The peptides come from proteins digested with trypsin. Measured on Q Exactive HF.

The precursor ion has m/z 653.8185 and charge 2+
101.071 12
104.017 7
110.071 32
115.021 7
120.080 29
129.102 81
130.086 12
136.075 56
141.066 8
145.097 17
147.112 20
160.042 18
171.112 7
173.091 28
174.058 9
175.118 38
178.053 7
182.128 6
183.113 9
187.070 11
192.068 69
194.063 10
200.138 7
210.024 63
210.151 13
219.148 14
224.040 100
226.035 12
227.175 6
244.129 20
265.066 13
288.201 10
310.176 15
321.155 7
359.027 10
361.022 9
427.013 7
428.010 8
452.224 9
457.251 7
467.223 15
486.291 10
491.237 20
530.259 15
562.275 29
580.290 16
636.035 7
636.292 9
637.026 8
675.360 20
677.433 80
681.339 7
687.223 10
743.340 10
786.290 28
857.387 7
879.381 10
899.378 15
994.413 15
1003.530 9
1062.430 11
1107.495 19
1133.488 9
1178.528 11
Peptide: KAIDFSDGYYK (99%)
Backbone bonds with an ion: 7 of 10
Residues the ladder does not order: F5-D7, G8-Y9
Fragment ions: 120.08 imm(F); 129.10 y_1-18; 130.09 y_1-17; 136.08 imm(Y); 147.11 y_1; 182.13 b_2-18; 183.11 b_2-17; 200.14 b_2; 310.18 y_2; 530.26 y_4; 879.38 y_7; 994.41 y_8; 1107.50 y_9; 1178.53 y_10